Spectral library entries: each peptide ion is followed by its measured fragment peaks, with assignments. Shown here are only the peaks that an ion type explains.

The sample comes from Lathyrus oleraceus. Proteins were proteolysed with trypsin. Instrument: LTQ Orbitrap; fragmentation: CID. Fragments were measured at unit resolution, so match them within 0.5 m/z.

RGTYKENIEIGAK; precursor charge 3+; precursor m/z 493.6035
147.0	77	y1+
200.1	64	y2-H2O+
275.2	263	y3+
315.1	87	b3+
359.4	755	b6-H2O++
368.4	545	b6++
388.3	745	y4+
389.4	139	y4+ isotope
425.4	176	b7++
478.3	999	b4+
481.9	684	b8++
517.2	711	y5+
518.3	176	y5+ isotope
546.5	247	b9++
606.3	732	b5+
607.4	243	b5+ isotope
630.3	469	y6+
666.8	201	b12++
717.4	68	b6-H2O+
727.4	65	y7-NH3+
735.4	127	b6+
744.4	608	y7+
745.4	241	y7+ isotope
873.4	236	y8+
874.4	95	y8+ isotope
Confidence: 0.99

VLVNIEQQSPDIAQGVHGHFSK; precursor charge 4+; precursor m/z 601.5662
213.1	36	b2+
312.2	20	b3+
426.2	20	b4+
465.1	356	y13+++
506.5	236	b9++
522.3	34	b5-NH3+
539.3	91	b5+
540.3	32	b5+ isotope
579.6	98	y16+++
591.0	26	y11++
616.6	96	y17-H2O+++ or y17-NH3+++
668.3	34	b6+
669.4	18	b6+ isotope
692.4	114	y19-H2O+++ or y19-NH3+++
697.1	999	y13++
731.4	186	y14-H2O++ or y20+++
740.6	269	y14++
804.6	82	y15++
924.6	30	b8+
1011.5	29	b9+
1012.5	18	b9+ isotope
Confidence: 0.99

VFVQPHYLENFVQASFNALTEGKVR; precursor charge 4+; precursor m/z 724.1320
247.2	54	b2+
346.2	53	b3+
611.3	207	y11++
638.0	184	y12-H2O++
647.1	319	y12++
688.1	193	b11++
711.1	999	y13++
760.7	551	y14++
775.3	228	y20+++
801.4	233	b13++
807.6	515	y21+++
844.3	174	y22-H2O+++
883.1	709	y23+++
932.4	149	y24+++
1374.6	46	b11+
Confidence: 0.99

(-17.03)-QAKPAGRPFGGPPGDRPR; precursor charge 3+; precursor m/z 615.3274
214.7	191	y3++
254.2	104	y2-H2O+
272.2	96	y2+
397.9	83	y7++
408.4	38	b4+
428.3	168	y3+
429.2	46	y3+ isotope
454.8	36	y9++
479.3	38	b5+
512.2	320	y15+++
526.0	54	b11++
543.2	27	y4+
554.8	81	y16+++
574.6	66	b12++
576.8	107	y11++
600.3	45	y5+
679.4	56	y6-H2O+
683.7	136	y13++
692.4	74	b7+
693.5	32	b7+ isotope
697.4	102	y6+
698.4	43	y6+ isotope
709.1	330	b15++
719.0	93	y14++
767.6	999	y15++
787.2	165	b16++
835.4	33	b17++
1050.5	76	b11+
1051.5	36	b11+ isotope
1416.6	183	b15+
1417.7	133	b15+ isotope
Confidence: 0.99